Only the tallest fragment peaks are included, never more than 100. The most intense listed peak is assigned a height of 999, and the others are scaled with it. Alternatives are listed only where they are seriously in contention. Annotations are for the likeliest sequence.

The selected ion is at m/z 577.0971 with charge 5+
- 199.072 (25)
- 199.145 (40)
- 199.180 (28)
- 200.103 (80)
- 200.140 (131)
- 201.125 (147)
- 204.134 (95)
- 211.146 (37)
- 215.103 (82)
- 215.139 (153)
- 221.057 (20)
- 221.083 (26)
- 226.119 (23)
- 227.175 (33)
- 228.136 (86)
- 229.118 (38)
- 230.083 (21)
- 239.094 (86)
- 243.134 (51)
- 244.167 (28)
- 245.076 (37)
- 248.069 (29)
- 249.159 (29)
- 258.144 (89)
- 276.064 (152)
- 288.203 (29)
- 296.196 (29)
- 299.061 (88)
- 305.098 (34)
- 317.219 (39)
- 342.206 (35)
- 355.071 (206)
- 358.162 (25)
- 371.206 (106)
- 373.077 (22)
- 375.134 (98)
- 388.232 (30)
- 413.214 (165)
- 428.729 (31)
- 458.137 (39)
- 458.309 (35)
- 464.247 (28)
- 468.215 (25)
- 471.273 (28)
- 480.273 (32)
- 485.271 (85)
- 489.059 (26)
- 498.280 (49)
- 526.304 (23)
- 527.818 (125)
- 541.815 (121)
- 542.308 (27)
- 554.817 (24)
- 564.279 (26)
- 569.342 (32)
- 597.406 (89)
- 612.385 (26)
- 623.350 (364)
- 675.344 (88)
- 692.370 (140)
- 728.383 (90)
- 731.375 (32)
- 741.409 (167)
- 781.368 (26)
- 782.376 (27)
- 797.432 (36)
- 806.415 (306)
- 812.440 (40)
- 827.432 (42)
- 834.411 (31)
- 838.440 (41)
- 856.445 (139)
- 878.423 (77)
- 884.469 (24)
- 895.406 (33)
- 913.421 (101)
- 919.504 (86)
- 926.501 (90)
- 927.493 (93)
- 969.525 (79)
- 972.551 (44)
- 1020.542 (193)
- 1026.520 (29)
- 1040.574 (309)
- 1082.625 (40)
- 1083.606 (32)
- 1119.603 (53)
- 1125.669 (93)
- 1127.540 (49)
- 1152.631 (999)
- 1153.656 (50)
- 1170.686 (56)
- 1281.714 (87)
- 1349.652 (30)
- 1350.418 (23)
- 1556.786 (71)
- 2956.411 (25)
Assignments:
mz,ion
413.214,y3
526.304,y4
913.421,y7
1026.520,y8
1127.540,y9
564.279,y9^2
371.206,b3
612.385,b5
856.445,b7
428.729,b7^2
969.525,b8
485.271,b8^2
1082.625,b9
541.815,b9^2
1153.656,b10
1281.714,b11
1556.786,b13
258.144,y2-H2O
781.368,y6-H2O
895.406,y7-H2O
838.440,b7-H2O
1125.669,a10
First choice: RVDKLEDLLAQC[+57.0215]DVVTINC[+57.0215]P[+15.9949]LHEK, 0.45
Measured neutral mass: 2880.449 Da

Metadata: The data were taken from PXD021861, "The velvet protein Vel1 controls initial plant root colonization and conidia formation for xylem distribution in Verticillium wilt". Species: Verticillium dahliae JR2. Proteins were proteolysed with trypsin. Instrument for these spectra: Q Exactive HF. These are deconvoluted peaks, so an ion of higher charge, the precursor included, can appear at its 1+ m/z.